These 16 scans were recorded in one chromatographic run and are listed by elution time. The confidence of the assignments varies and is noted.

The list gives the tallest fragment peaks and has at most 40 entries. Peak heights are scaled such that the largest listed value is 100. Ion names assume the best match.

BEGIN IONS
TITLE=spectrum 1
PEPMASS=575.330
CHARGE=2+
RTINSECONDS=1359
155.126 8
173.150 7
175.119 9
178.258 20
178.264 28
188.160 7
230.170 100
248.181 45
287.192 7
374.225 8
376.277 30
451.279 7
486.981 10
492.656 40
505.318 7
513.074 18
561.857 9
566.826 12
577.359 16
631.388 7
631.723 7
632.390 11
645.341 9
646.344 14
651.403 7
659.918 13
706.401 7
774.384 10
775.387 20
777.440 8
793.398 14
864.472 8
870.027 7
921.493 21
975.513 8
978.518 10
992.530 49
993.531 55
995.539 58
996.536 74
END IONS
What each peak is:
ion	m/z
tag ion	230.170
b1	287.192
b2	374.225
y1	376.277
y2	505.318
b5	645.341
b6	774.384
Top candidate: [TMT6plex]-GSAEAEK[TMT6plex]
How sure: fairly high, 90%
Theoretical neutral mass: 1148.6443 Da

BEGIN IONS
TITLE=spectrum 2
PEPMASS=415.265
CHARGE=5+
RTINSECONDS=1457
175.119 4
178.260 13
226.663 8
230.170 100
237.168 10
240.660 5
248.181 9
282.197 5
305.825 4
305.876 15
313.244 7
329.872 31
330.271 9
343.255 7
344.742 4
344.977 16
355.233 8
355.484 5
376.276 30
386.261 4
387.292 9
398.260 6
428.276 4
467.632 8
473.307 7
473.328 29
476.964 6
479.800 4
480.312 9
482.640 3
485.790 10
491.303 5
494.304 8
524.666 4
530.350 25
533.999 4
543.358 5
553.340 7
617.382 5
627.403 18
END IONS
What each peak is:
ion	m/z
tag ion	230.170
y2^2	237.168
b4^3	329.872
y1	376.276
b3-NH3^2	428.276
y2	473.328
b6^3	482.640
b4-NH3^2	485.790
b4^2	494.304
y3	530.350
b8^3	533.999
y6^2	543.358
y4	627.403
Top candidate: [TMT6plex]-K[TMT6plex]REDTK[TMT6plex]PGPK[TMT6plex]
How sure: high, 99%
Theoretical neutral mass: 2071.2925 Da

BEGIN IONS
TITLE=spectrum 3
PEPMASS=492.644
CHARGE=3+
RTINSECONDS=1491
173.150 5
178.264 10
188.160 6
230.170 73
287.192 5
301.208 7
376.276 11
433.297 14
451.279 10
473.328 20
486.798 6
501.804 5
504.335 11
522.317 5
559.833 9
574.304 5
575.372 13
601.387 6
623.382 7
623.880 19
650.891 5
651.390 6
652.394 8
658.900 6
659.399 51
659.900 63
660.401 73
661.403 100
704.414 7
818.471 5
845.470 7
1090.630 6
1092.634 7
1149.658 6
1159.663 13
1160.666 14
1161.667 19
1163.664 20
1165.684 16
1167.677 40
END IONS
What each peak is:
ion	m/z
tag ion	230.170
b1	287.192
y1	376.276
y2	433.297
b5^2	451.279
b6^2	486.798
y3	504.335
b7^2	522.317
y4	575.372
y5	704.414
Top candidate: [TMT6plex]-GAGK[TMT6plex]EAAGK[TMT6plex]
How sure: fairly high, 90%
Theoretical neutral mass: 1474.9076 Da

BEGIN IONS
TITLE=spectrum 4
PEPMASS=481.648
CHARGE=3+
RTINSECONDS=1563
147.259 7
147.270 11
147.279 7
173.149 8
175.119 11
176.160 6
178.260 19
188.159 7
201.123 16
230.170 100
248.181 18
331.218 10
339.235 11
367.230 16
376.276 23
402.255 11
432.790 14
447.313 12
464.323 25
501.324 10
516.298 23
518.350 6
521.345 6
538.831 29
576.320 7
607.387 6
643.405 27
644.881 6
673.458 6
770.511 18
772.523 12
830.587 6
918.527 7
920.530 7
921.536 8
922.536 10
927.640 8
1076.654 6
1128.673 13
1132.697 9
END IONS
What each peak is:
ion	m/z
tag ion	230.170
b1	331.218
y1	376.276
b2	402.255
y4^2	464.323
b3	516.298
y5^2	521.345
y3	830.587
y4	927.640
Top candidate: [TMT6plex]-TANPPK[TMT6plex]K[TMT6plex]
How sure: high, 99%
Theoretical neutral mass: 1441.9225 Da

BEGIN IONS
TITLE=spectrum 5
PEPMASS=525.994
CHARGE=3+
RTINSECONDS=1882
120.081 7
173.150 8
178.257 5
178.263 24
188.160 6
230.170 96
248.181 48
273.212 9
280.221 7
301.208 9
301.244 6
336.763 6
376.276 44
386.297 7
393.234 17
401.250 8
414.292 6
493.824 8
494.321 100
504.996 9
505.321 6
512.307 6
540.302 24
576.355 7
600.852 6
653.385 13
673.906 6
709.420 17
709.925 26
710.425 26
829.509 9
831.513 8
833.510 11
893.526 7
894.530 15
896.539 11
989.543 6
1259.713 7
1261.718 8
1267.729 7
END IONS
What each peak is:
ion	m/z
tag ion	230.170
y1	376.276
b6^2	600.852
y6	989.543
Top candidate: [TMT6plex]-K[TMT6plex]LQEQDK[TMT6plex]
How sure: fairly high, 85%
Theoretical neutral mass: 1574.9600 Da

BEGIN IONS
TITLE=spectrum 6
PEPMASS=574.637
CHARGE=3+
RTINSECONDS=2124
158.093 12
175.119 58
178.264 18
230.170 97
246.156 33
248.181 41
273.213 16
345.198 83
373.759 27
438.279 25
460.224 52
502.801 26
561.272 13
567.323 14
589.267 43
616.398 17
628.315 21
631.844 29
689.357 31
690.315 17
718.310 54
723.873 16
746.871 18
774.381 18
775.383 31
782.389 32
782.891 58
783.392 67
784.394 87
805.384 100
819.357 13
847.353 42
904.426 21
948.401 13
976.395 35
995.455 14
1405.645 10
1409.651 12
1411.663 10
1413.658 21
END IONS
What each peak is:
ion	m/z
y1-NH3	158.093
y1	175.119
tag ion	230.170
b1	345.198
y4^2	373.759
y5^2	438.279
b2	460.224
y6^2	502.801
a3	561.272
y7^2	567.323
b3	589.267
y3-NH3	616.398
y8^2	631.844
y9^2	689.357
a4	690.315
b4	718.310
b8^2	723.873
a5	819.357
b5	847.353
a6	948.401
b6	976.395
Top candidate: [TMT6plex]-DDEEEELK[TMT6plex]TR
How sure: high, 99%
Theoretical neutral mass: 1720.8885 Da

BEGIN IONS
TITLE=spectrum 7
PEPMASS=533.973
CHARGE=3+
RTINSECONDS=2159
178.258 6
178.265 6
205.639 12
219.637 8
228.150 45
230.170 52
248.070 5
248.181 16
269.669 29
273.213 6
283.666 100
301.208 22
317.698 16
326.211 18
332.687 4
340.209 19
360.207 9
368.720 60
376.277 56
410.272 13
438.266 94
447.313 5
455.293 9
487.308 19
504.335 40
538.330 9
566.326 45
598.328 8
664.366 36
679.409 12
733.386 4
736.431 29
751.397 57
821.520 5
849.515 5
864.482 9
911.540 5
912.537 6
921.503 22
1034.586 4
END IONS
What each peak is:
ion	m/z
b2^2	219.637
tag ion	230.170
internal-SC[Carbamidomethyl]	248.070
a1	273.213
b3^2	283.666
b1	301.208
y3^2	332.687
b4^2	340.209
b5-NH3^2	360.207
b5^2	368.720
y1	376.277
a2	410.272
b2	438.266
y2-NH3	487.308
y2	504.335
a3	538.330
b3	566.326
y3	664.366
b4	679.409
y4-H2O	733.386
b5	736.431
y4	751.397
a6	821.520
b6	849.515
y5	864.482
y6	921.503
y7	1034.586
Top candidate: [TMT6plex]-AHQLGLSC[Carbamidomethyl]QK[TMT6plex]
How sure: high, 99%
Theoretical neutral mass: 1598.8968 Da

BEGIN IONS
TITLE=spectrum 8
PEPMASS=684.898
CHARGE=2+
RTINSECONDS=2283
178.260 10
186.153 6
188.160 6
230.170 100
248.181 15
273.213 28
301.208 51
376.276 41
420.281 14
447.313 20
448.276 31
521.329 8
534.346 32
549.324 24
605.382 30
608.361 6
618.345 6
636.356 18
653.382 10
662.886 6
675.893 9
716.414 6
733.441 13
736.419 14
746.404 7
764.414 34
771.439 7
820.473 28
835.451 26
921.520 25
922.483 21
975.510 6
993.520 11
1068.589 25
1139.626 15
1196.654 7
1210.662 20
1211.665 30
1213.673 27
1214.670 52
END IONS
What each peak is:
ion	m/z
tag ion	230.170
a1	273.213
b1	301.208
y1	376.276
a2	420.281
y2	447.313
b2	448.276
a3	521.329
y3	534.346
b3	549.324
y4	605.382
a4	608.361
b4-H2O	618.345
b4	636.356
precursor-H2O^2	675.893
y5-NH3	716.414
y5	733.441
a5	736.419
b5-H2O	746.404
b5	764.414
y6	820.473
b6	835.451
y7	921.520
b7	922.483
b8-H2O	975.510
b8	993.520
y8	1068.589
Top candidate: [TMT6plex]-AFTSQASAK[TMT6plex]
How sure: high, 99%
Theoretical neutral mass: 1367.7815 Da

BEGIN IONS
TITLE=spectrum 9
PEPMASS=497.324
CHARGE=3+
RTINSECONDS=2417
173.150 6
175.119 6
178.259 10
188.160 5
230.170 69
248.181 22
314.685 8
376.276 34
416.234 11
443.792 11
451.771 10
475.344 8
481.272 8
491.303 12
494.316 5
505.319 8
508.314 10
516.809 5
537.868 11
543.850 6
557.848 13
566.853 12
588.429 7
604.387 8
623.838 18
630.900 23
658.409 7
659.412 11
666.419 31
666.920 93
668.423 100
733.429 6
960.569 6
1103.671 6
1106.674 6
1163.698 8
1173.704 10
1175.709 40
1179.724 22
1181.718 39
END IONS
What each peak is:
ion	m/z
tag ion	230.170
y1	376.276
b4^2	443.792
y2	505.319
b6^2	557.848
y3	604.387
y4	733.429
Top candidate: [TMT6plex]-GLK[TMT6plex]EVEK[TMT6plex]
How sure: fairly high, 85%
Theoretical neutral mass: 1488.9484 Da

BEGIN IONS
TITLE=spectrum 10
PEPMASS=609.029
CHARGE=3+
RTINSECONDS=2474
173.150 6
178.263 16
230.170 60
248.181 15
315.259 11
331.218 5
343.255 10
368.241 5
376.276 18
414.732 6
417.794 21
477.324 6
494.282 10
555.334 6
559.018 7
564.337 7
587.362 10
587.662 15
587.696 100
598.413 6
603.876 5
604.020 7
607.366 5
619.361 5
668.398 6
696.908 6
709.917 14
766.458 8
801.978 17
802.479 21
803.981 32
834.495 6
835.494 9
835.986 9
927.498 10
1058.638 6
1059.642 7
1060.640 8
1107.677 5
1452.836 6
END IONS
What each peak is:
ion	m/z
tag ion	230.170
a1	315.259
b1	343.255
y1	376.276
y3^2	417.794
y2	477.324
b3-CH4SO	555.334
precursor-CH4SO^3	587.696
y7^2	603.876
y8^2	668.398
b7-CH4SO	927.498
y6	1107.677
Top candidate: [TMT6plex]-LM[Oxidation]EVSADK[TMT6plex]TK[TMT6plex]
How sure: high, 99%
Theoretical neutral mass: 1824.0635 Da

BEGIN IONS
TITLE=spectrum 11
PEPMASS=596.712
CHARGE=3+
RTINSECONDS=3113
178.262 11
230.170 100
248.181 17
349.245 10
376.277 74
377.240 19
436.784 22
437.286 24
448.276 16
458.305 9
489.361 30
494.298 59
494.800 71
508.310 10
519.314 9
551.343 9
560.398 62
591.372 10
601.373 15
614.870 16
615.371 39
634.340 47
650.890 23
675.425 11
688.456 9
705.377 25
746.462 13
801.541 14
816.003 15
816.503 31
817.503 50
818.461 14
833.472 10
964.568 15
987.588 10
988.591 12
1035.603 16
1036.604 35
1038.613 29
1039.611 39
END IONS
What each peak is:
ion	m/z
tag ion	230.170
y1	376.277
b4^2	436.784
b4^2+i	437.286
y2	489.361
b5^2	494.298
b5^2+i	494.800
y3	560.398
b7^2	614.870
y4	688.456
y5	801.541
b5	987.588
b5+i	988.591
Top candidate: [TMT6plex]-LK[TMT6plex]GDDLQAIK[TMT6plex]
How sure: high, 99%
Theoretical neutral mass: 1787.1125 Da
Looks chimeric with: [TMT6plex]-FAADAIK[TMT6plex] [z=2] - b2 448.276, b3 519.314, b4 634.340, y4 675.425, b5 705.377, y5 746.462, y6 817.503, b6 818.461

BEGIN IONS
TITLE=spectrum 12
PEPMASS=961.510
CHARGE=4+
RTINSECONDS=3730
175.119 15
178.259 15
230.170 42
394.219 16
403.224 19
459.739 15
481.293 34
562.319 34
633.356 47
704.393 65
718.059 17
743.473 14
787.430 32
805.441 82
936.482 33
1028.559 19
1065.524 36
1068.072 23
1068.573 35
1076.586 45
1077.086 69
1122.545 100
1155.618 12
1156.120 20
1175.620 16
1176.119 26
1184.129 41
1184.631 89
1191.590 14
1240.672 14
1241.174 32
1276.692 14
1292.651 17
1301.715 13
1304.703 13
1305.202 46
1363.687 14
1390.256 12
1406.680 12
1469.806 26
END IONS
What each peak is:
ion	m/z
y1	175.119
tag ion	230.170
y6^2	481.293
b3	562.319
b4	633.356
b5	704.393
y18^3	718.059
y4	743.473
b6-H2O	787.430
b6	805.441
b7	936.482
b8	1065.524
y18-NH3^2	1068.072
y18-NH3^2+i	1068.573
b9	1122.545
y20^2	1155.618
y20^2+i	1156.120
y21-NH3^2	1175.620
y21-NH3^2+i	1176.119
y21^2	1184.129
y21^2+i	1184.631
y22^2	1240.672
y22^2+i	1241.174
b11	1292.651
y10	1301.715
y24^2	1304.703
b12	1363.687
y12	1469.806
Top candidate: [TMT6plex]-FGQAATMEGIGAIGGTPPAFNRPAPGADFAPNK[TMT6plex]R
How sure: high, 99%
Theoretical neutral mass: 3842.0092 Da

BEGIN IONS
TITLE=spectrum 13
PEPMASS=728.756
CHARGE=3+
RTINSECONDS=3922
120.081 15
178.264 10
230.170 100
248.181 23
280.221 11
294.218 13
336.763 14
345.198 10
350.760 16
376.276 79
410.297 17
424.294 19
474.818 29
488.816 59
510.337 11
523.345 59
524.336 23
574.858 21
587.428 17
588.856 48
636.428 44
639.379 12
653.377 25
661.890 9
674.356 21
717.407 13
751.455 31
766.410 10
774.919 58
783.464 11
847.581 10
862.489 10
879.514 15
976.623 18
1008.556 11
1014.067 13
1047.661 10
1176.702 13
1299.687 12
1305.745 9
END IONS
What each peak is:
ion	m/z
F immonium	120.081
tag ion	230.170
b1^2	294.218
b2^2	350.760
y1	376.276
b3^2	424.294
b4^2	488.816
y2	523.345
b5^2	524.336
b1	587.428
b6^2	588.856
y3	636.428
b7^2	653.377
b8^2	717.407
y4	751.455
b9-NH3^2	766.410
b9^2	774.919
b3	847.581
y5-NH3	862.489
y5	879.514
b4	976.623
y6	1008.556
b5	1047.661
b6	1176.702
b7	1305.745
Top candidate: [TMT6plex]-K[TMT6plex]LFEAEEQDLFK[TMT6plex]
How sure: high, 99%
Theoretical neutral mass: 2183.2447 Da

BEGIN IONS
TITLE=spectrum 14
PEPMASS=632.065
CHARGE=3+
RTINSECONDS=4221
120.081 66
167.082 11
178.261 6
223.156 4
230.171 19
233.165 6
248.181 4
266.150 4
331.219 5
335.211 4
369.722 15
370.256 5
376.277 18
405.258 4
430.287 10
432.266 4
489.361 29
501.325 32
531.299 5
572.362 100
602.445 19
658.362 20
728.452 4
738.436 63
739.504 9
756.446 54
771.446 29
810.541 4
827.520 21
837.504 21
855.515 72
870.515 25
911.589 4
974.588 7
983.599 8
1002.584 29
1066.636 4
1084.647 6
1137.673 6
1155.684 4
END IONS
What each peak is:
ion	m/z
tag ion	230.171
y4^2	370.256
y1	376.277
y2	489.361
a3	501.325
y3	602.445
b4	658.362
y4	739.504
b5	771.446
y5	810.541
b6	870.515
y6	911.589
b7	983.599
b8-H2O	1066.636
b8	1084.647
b9-H2O	1137.673
b9	1155.684
Top candidate: [TMT6plex]-IGEEIVITAHILK[TMT6plex]
How sure: high, 99%
Theoretical neutral mass: 1893.1705 Da

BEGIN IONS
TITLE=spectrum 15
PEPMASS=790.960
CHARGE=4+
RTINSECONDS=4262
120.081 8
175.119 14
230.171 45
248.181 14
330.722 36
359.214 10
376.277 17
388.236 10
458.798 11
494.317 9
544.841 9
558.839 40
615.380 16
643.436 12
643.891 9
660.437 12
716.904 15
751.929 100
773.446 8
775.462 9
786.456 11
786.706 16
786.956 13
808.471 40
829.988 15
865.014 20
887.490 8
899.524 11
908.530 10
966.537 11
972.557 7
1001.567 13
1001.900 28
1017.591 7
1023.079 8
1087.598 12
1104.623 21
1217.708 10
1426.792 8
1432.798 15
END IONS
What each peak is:
ion	m/z
y1	175.119
tag ion	230.171
y3^2	330.722
b1	359.214
y4^2	388.236
b4^2	458.798
b5^2	494.317
b6^2	558.839
b7^2	615.380
b8^2	643.891
y3	660.437
y10^2	716.904
b10^2	751.929
y11^2	773.446
y4	775.462
precursor-H2O^4	786.456
precursor-NH3^4	786.706
precursor-NH3^4+i	786.956
b11^2	808.471
y12^2	829.988
b12^2	865.014
b13-H2O^2	899.524
b13^2	908.530
y15^2	966.537
b14^2	972.557
y6	1017.591
y16^2	1023.079
y17^2	1087.598
y7	1104.623
y8	1217.708
y10	1432.798
Top candidate: [TMT6plex]-ESLK[TMT6plex]AELGTDLLSQLSLEDQK[TMT6plex]R
How sure: high, 99%
Theoretical neutral mass: 3159.7959 Da

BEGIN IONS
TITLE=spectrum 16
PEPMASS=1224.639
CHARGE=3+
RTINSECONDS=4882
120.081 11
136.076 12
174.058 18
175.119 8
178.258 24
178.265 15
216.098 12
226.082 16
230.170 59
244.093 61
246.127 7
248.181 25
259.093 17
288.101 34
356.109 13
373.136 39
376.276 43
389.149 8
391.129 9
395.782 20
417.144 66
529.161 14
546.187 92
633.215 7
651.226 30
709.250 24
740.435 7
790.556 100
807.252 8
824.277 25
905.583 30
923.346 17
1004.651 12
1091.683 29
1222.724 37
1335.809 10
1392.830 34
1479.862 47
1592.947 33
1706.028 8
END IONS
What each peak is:
ion	m/z
Y immonium	136.076
b1	174.058
tag ion	230.170
y1	376.276
y3^2	395.782
b4-H2O	529.161
y3	790.556
b6-H2O	807.252
Top candidate: [Acetyl]-MDEEYDVIVLGTGLTEC[Carbamidomethyl]ILSGIMSVNGK[TMT6plex]K[TMT6plex]
How sure: low, 60%

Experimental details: The analysed material came from Cricetulus griseus. Conditions of this sample: tmt channels: CHO-K1-IgG cells, CHL-YN-IgG cells, lung tissue (triplicates); fraction: 12. The sample was digested using trypsin. Fragmentation by HCD; spectra measured on Orbitrap Fusion Lumos.